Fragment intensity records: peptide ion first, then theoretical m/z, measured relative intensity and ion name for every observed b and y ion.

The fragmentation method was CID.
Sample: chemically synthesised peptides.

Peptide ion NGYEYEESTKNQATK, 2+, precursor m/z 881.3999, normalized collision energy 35
824.378 ... 100 <y14^2>
561.299 ... 75 <y5>
1201.501 ... 34 <b10>
1514.639 ... 23 <b13>
1443.602 ... 18 <b12>
319.198 ... 16 <y3>
447.256 ... 14 <y4>
1615.687 ... 14 <b14>
1315.544 ... 12 <b11>
689.394 ... 11 <y6>
649.815 ... 6 <y11^2>
714.336 ... 5 <y12^2>
795.868 ... 5 <y13^2>
808.347 ... 4 <b14^2>
1298.622 ... 3 <y11>
248.160 ... 2 <y2>
790.442 ... 2 <y7>
568.283 ... 1 <y10^2>
756.284 ... 1 <b6>
757.823 ... 1 <b13^2>
1006.516 ... 1 <y9>
1427.665 ... 1 <y12>

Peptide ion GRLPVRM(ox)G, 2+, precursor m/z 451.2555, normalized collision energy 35
340.222 ... 100 <b6^2>
575.297 ... 67 <y5>
214.130 ... 33 <b2>
688.381 ... 33 <y6>

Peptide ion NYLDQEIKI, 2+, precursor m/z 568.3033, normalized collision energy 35
502.756 ... 100 <b8^2>
260.197 ... 52 <y2>
278.114 ... 45 <b2>
391.198 ... 41 <b3>
511.282 ... 38 <y8^2>
858.493 ... 38 <y7>
876.410 ... 38 <b7>
745.409 ... 28 <y6>
506.225 ... 21 <b4>
502.324 ... 17 <y4>
634.283 ... 17 <b5>
373.281 ... 10 <y3>
630.382 ... 7 <y5>
763.326 ... 7 <b6>
251.665 ... 3 <y4^2>
1004.505 ... 3 <b8>

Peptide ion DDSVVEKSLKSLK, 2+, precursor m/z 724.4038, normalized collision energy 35
666.890 ... 100 <y12^2>
609.377 ... 88 <y11^2>
675.440 ... 50 <y6>
932.578 ... 44 <y8>
1031.646 ... 39 <y9>
803.535 ... 33 <y7>
860.400 ... 22 <b8>
516.230 ... 19 <b5>
347.229 ... 17 <y3>
651.351 ... 17 <b12^2>
1301.695 ... 16 <b12>
773.368 ... 14 <b7>
1101.579 ... 14 <b10>
594.809 ... 13 <b11^2>
645.273 ... 13 <b6>
973.484 ... 13 <b9>
318.093 ... 11 <b3>
417.162 ... 9 <b4>
588.408 ... 9 <y5>
260.197 ... 7 <y2>
565.861 ... 7 <y10^2>
475.324 ... 6 <y4>
1188.611 ... 6 <b11>
487.245 ... 5 <b9^2>
551.293 ... 5 <b10^2>
1130.714 ... 4 <y10>
231.061 ... 3 <b2>
430.703 ... 3 <b8^2>
387.187 ... 2 <b7^2>
402.271 ... 2 <y7^2>
466.792 ... 2 <y8^2>
1217.746 ... 2 <y11>
338.224 ... 1 <y6^2>

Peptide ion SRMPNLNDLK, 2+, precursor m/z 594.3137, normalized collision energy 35
928.431 ... 100 <b8>
586.277 ... 47 <b5>
1041.515 ... 27 <b9>
260.197 ... 26 <y2>
813.404 ... 12 <b7>
699.361 ... 7 <b6>
375.181 ... 6 <b3>
944.487 ... 6 <y8>
244.140 ... 4 <b2>
464.719 ... 4 <b8^2>
521.261 ... 4 <b9^2>
489.267 ... 3 <y4>
472.234 ... 2 <b4>
550.798 ... 2 <y9^2>
716.394 ... 2 <y6>
358.701 ... 1 <y6^2>
407.227 ... 1 <y7^2>

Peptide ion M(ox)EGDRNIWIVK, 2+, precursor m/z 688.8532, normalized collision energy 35
1131.525 ... 100 <b9>
509.724 ... 69 <b8^2>
1018.441 ... 62 <b8>
550.814 ... 54 <y9^2>
566.266 ... 54 <b9^2>
1230.594 ... 54 <b10>
832.362 ... 46 <b7>
246.181 ... 31 <y2>
545.345 ... 23 <y4>
658.429 ... 23 <y5>
928.573 ... 23 <y7>
359.265 ... 15 <y3>
449.134 ... 15 <b4>
464.790 ... 15 <y7^2>
615.800 ... 15 <b10^2>

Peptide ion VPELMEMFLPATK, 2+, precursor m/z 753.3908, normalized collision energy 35
703.857 ... 100 <y12^2>
416.250 ... 81 <y4>
936.486 ... 45 <y8>
1067.526 ... 44 <y9>
1090.531 ... 39 <b9>
807.443 ... 32 <y7>
676.403 ... 28 <y6>
529.334 ... 23 <y5>
1180.610 ... 21 <y10>
1309.653 ... 15 <y11>
977.447 ... 14 <b8>
699.338 ... 13 <b6>
570.296 ... 11 <b5>
439.255 ... 9 <b4>
830.379 ... 9 <b7>
326.171 ... 7 <b3>
248.160 ... 4 <y2>
319.198 ... 3 <y3>
655.330 ... 2 <y11^2>
1258.621 ... 2 <b11>
1359.669 ... 2 <b12>
590.809 ... 1 <y10^2>
1406.706 ... 1 <y12>

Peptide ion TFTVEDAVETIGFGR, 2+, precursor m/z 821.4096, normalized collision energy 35
436.230 ... 100 <y4>
779.405 ... 89 <y7>
650.362 ... 63 <y6>
1193.580 ... 44 <y11>
549.314 ... 42 <y5>
878.473 ... 40 <y8>
379.209 ... 36 <y3>
1064.537 ... 35 <y10>
1263.610 ... 28 <b12>
863.415 ... 26 <b8>
1393.696 ... 26 <y13>
992.457 ... 25 <b9>
949.510 ... 20 <y9>
1093.505 ... 19 <b10>
1206.589 ... 18 <b11>
1410.679 ... 17 <b13>
764.346 ... 16 <b7>
693.309 ... 11 <b6>
697.352 ... 11 <y13^2>
1292.648 ... 10 <y12>
578.282 ... 6 <b5>
350.171 ... 5 <b3>
1467.700 ... 5 <b14>
449.239 ... 4 <b4>
597.293 ... 4 <y11^2>
646.828 ... 4 <y12^2>
770.886 ... 4 <y14^2>
232.140 ... 3 <y2>
249.123 ... 3 <b2>
532.772 ... 2 <y10^2>
390.206 ... 1 <y7^2>

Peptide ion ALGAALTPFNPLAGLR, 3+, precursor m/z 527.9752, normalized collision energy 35
416.262 ... 100 <y4>
313.703 ... 56 <y6^2>
626.398 ... 42 <y6>
345.224 ... 39 <y3>
699.399 ... 32 <y14^2>
185.128 ... 12 <b2>
370.724 ... 10 <y7^2>
444.259 ... 5 <y8^2>
313.187 ... 3 <b4>
384.224 ... 3 <b5>
492.785 ... 3 <y9^2>
543.309 ... 3 <y10^2>
635.369 ... 3 <y12^2>
695.409 ... 3 <b8>
242.150 ... 2 <b3>
497.308 ... 2 <b6>
740.441 ... 2 <y7>
755.941 ... 2 <y15^2>

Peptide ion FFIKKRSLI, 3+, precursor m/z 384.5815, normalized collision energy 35
510.821 ... 100 <b8^2>
429.300 ... 32 <y7^2>
502.834 ... 27 <y8^2>
332.218 ... 16 <y3>
132.102 ... 11 <y1>
372.758 ... 6 <y6^2>
295.144 ... 5 <b2>
454.279 ... 4 <b7^2>
616.414 ... 2 <y5>
245.186 ... 1 <y2>
488.319 ... 1 <y4>

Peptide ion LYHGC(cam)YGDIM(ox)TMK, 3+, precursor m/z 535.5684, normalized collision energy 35
526.236 ... 100 <y4>
483.692 ... 68 <b8^2>
754.347 ... 65 <y6>
811.369 ... 59 <y7>
639.320 ... 56 <y5>
966.377 ... 32 <b8>
664.775 ... 20 <y11^2>
631.266 ... 18 <b5>
794.329 ... 18 <b6>
379.201 ... 17 <y3>
426.179 ... 17 <b7^2>
377.677 ... 16 <y6^2>
487.720 ... 16 <y8^2>
320.164 ... 15 <y5^2>
397.668 ... 15 <b6^2>
851.350 ... 15 <b7>
746.307 ... 14 <y12^2>
406.188 ... 11 <y7^2>
613.752 ... 10 <b10^2>
414.214 ... 8 <b3>
729.796 ... 7 <b12^2>
471.235 ... 5 <b4>
278.153 ... 4 <y2>
316.136 ... 4 <b5^2>
596.246 ... 4 <y10^2>
263.622 ... 3 <y4^2>
277.155 ... 3 <b2>
540.234 ... 3 <b9^2>
974.432 ... 3 <y8>
567.735 ... 2 <y9^2>
1079.462 ... 1 <b9>

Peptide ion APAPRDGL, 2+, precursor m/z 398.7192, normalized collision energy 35
363.201 ... 100 <y7^2>
557.304 ... 42 <y5>
628.341 ... 41 <y6>
314.674 ... 24 <y6^2>
169.097 ... 22 <b2>
240.134 ... 21 <b3>
333.172 ... 9 <b7^2>
304.661 ... 4 <b6^2>
665.337 ... 4 <b7>
725.394 ... 3 <y7>
132.102 ... 2 <y1>
608.315 ... 2 <b6>
189.123 ... 1 <y2>
279.156 ... 1 <y5^2>
460.251 ... 1 <y4>

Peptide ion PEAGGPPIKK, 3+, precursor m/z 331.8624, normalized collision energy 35
485.345 ... 100 <y4>
412.183 ... 85 <b5>
384.242 ... 75 <y8^2>
448.764 ... 17 <y9^2>
227.103 ... 14 <b2>
388.292 ... 14 <y3>
291.702 ... 11 <y5^2>
348.724 ... 10 <y7^2>
147.113 ... 9 <y1>
298.140 ... 9 <b3>
320.213 ... 9 <y6^2>
509.235 ... 7 <b6>
275.208 ... 6 <y2>
243.176 ... 4 <y4^2>
582.397 ... 2 <y5>
639.419 ... 2 <y6>
719.372 ... 2 <b8>
355.161 ... 1 <b4>
424.237 ... 1 <b9^2>